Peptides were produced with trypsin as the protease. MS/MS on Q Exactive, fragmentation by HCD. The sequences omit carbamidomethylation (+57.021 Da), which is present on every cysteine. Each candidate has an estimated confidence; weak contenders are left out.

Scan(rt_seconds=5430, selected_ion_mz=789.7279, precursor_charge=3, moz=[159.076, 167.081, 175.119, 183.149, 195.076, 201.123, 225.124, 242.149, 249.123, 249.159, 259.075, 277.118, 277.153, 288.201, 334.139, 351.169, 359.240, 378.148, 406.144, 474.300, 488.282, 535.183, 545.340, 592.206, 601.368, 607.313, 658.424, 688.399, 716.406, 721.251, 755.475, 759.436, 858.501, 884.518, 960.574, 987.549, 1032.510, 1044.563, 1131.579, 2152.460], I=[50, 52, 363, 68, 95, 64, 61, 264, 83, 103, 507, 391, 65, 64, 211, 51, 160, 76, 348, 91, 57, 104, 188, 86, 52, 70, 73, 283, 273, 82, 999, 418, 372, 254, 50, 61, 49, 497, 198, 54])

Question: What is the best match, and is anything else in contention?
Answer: LQLEYCSLSAASCEPLASVLR 0.99

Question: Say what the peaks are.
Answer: y1 = 175.119; y2 = 288.201; y4 = 474.300; y5 = 545.340; y6 = 658.424; y7 = 755.475; y8 = 884.518; y10 = 1131.579; b2 = 242.149; b2-17 = 225.124; int. SA = 159.076; int. SL = 201.123

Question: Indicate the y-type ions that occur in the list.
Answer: y1, y2, y4, y5, y6, y7, y8 and y10.

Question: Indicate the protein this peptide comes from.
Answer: Ribonuclease inhibitor (RNH1, P13489), residues 147 to 167.